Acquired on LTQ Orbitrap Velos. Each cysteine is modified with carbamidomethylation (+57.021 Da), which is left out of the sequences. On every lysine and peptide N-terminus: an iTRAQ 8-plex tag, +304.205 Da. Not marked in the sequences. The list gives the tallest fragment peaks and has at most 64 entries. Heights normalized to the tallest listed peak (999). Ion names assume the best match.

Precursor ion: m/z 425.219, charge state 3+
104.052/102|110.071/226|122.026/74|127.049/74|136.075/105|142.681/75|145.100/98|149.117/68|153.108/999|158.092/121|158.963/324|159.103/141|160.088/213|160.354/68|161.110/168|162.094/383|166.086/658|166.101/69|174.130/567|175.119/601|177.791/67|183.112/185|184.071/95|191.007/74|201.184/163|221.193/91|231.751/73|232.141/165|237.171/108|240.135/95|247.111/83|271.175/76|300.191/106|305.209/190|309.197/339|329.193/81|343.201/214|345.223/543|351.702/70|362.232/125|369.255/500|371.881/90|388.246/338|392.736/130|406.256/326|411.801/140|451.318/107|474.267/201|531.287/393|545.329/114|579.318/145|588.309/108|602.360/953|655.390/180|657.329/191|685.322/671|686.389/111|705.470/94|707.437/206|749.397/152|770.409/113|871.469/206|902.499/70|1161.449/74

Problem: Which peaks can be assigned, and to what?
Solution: 175.119 -> y1 +R, 345.223 -> y3 +GL, 474.267 -> y4 +E, 531.287 -> y5 +G, 588.309 -> y6 +G, 406.256 -> b1 +T, 158.092 -> y1-NH3, 271.175 -> y2-NH3, 657.329 -> y7-H3PO4, 770.409 -> y8-H3PO4, 305.209 -> whole tag

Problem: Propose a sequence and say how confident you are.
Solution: TLS[Phospho]GGEGLR
Probability correct: 0.99

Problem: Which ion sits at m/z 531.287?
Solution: The peak at m/z 531.287 is assigned to y5, which represents the last 5 residues (GEGLR), charge 1+.

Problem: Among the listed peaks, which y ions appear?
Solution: y1, y3, y4, y5 and y6.

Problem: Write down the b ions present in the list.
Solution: b1.